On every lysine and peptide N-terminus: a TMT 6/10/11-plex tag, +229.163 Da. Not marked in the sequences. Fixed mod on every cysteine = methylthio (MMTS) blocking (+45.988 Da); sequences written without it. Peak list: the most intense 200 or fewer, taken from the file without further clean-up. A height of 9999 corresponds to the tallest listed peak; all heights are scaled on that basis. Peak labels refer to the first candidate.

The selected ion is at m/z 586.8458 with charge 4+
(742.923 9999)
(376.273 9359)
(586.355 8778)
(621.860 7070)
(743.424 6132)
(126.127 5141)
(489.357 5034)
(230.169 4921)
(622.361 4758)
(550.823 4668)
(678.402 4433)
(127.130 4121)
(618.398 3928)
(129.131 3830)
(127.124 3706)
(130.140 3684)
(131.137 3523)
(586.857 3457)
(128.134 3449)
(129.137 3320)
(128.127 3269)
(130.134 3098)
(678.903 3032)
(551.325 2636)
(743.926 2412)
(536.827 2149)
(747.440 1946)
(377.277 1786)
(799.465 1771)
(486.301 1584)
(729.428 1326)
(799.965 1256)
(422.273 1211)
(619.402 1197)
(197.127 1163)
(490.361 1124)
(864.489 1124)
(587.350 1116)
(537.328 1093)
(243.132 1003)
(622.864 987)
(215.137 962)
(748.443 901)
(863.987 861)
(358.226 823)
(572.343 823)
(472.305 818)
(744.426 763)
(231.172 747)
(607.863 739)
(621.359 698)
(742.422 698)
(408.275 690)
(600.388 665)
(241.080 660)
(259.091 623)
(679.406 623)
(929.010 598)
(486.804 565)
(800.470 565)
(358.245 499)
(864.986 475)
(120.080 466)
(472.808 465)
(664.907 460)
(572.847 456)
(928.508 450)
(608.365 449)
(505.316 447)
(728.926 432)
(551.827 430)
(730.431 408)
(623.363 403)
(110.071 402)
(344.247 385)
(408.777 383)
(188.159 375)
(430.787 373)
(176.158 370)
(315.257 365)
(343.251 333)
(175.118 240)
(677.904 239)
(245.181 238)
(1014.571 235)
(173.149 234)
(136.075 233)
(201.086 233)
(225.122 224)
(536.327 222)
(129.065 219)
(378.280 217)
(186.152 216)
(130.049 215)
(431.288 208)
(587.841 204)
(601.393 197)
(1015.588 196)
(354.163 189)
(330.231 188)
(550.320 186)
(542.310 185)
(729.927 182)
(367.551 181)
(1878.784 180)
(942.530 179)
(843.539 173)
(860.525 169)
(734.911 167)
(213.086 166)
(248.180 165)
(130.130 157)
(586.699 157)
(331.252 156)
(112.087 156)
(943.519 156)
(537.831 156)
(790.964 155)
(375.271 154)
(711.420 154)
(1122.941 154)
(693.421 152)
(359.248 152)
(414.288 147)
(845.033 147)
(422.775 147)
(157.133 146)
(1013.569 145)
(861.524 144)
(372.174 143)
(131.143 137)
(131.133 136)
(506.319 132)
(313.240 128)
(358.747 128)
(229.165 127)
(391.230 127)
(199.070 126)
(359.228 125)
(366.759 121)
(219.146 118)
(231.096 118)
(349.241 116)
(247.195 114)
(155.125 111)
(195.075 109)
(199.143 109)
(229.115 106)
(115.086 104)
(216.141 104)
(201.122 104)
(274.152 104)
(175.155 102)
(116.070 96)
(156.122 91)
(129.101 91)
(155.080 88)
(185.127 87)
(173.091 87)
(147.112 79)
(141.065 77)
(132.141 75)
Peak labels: 742.92 b9^2, 376.27 y1, 621.86 b7^2, 743.42 internal-KQQE, 126.13 reporter ion, 489.36 y2, 230.17 tag ion, 622.36 b7^2 isotope, 550.82 b5^2, 678.40 b8^2, 127.13 reporter ion, 618.40 y3, 129.13 reporter ion, 127.12 reporter ion, 130.14 reporter ion, 131.14 reporter ion, 128.13 reporter ion, 129.14 reporter ion, 128.13 reporter ion, 130.13 reporter ion, 678.90 b8^2 isotope, 551.33 b5^2 isotope, 747.44 y4, 377.28 y1 isotope, 799.47 b10^2, 486.30 b4^2, 729.43 y4-H2O, 799.97 b10^2 isotope, 422.27 b3^2, 619.40 y3 isotope, 490.36 y2 isotope, 864.49 b11^2 isotope, 243.13 internal-LE, 622.86 b7^2 2nd isotope, 215.14 internal-LE-CO, 748.44 y4 isotope, 863.99 b11^2, 358.23 b1, 744.43 internal-KQQE isotope, 231.17 tag ion isotope, 600.39 y3-H2O, 241.08 internal-EE-H2O, 259.09 internal-EE, 679.41 b8^2 2nd isotope, 929.01 b12^2 isotope, 486.80 b4^2 isotope, 800.47 b10^2 2nd isotope, 358.25 b2^2, 864.99 b11^2 2nd isotope, 928.51 b12^2, 551.83 b5^2 2nd isotope, 730.43 y4-H2O isotope, 623.36 b7^2 3rd isotope, 245.18 y2^2, 201.09 internal-EA, 225.12 internal-LE-H2O, 378.28 y1 2nd isotope, 601.39 y3-H2O isotope, 354.16 internal-ELE-H2O, 330.23 a1, 542.31 b5-NH3^2, 843.54 b3, 860.53 y5, 130.13 reporter ion, 422.78 b3^2 isotope, 157.13 internal-AL-CO, 861.52 y5 isotope, 372.17 internal-ELE, 131.14 reporter ion, 131.13 reporter ion, 358.75 b2^2 isotope, 359.23 b1 isotope, 231.10 internal-EE-CO, 349.24 b2-H2O^2, 216.14 internal-LE-CO isotope, 185.13 internal-AL, 173.09 internal-EA-CO, 132.14 reporter ion isotope
Match: QKQQEAALELEELK (high, 99%)
Chemical formula: C95[13C]12H181N22[15N]3O32
Theoretical neutral mass: 2343.3618 Da
Precursor error: -3.3 ppm
Matched intensity: 77%
Backbone bonds with an ion: 12 of 13
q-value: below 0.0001
Precursor neutral mass: 2343.354 Da
Residues the ladder does not order: none

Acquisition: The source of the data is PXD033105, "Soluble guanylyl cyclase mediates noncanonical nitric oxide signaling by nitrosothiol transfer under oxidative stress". The study covers Mus musculus and Rattus norvegicus. Protease: trypsin. Acquisition instrument: Q Exactive HF.